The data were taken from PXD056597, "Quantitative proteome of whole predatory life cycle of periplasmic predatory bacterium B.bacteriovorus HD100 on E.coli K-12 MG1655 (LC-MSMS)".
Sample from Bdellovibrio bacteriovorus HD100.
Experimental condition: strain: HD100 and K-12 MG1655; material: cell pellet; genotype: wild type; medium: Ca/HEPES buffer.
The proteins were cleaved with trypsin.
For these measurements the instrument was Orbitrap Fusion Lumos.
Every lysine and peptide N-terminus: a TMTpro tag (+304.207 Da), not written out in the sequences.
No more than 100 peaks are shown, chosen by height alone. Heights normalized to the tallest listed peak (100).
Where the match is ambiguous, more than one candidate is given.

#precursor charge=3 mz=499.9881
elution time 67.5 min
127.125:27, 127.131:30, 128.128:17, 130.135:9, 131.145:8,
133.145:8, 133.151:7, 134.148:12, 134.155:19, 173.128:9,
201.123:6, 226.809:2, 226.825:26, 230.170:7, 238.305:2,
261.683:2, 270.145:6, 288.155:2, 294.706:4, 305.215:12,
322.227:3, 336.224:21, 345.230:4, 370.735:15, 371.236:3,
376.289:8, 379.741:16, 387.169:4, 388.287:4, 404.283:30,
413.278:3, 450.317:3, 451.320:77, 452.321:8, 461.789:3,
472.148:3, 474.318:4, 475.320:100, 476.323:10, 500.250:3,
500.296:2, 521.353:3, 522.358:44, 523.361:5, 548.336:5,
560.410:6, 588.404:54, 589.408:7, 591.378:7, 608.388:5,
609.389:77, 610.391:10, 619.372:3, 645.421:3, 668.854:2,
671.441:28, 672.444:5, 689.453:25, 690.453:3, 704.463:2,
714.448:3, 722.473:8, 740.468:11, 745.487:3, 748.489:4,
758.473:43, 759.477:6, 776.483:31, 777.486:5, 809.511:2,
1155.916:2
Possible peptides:
  VALTSLSAK (very strong, 99%)
Modifications: only the fixed ones
Elemental formula: C55[13C]14H122N12[15N]4O19
Calculated monoisotopic mass: 1496.9423 Da
Mass error: +0.1 ppm
Matched intensity: 82%
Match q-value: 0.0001
Source protein: Two-component response regulator homolog (narL, Q6MJE1)
Protein positions: 42-50
Order not shown by the fragments: none
Ions assigned: 451.32 y1 | 522.36 y2 | 261.68 y2^2 | 609.39 y3 | 722.47 y4 | 809.51 y5 | 404.28 b1 | 475.32 b2 | 588.40 b3 | 689.45 b4 | 776.48 b5 | 591.38 y3-H2O | 704.46 y4-H2O | 671.44 b4-H2O | 758.47 b5-H2O | 376.29 a1 | 560.41 a3 | 748.49 a5 | 173.13 SL-CO internal | 201.12 SL internal | 270.15 SLS-H2O internal | 288.16 SLS internal | 305.22 whole tag | 127.13 reporter ion | 127.13 reporter ion | 128.13 reporter ion | 130.14 reporter ion | 131.15 reporter ion | 133.15 reporter ion | 133.15 reporter ion | 134.15 reporter ion | 134.16 reporter ion | 452.32 y1 iso1 | 476.32 b2 iso1 | 523.36 y2 iso1 | 589.41 b3 iso1 | 610.39 y3 iso1 | 672.44 b4-H2O iso1 | 690.45 b4 iso1 | 759.48 b5-H2O iso1 | 777.49 b5 iso1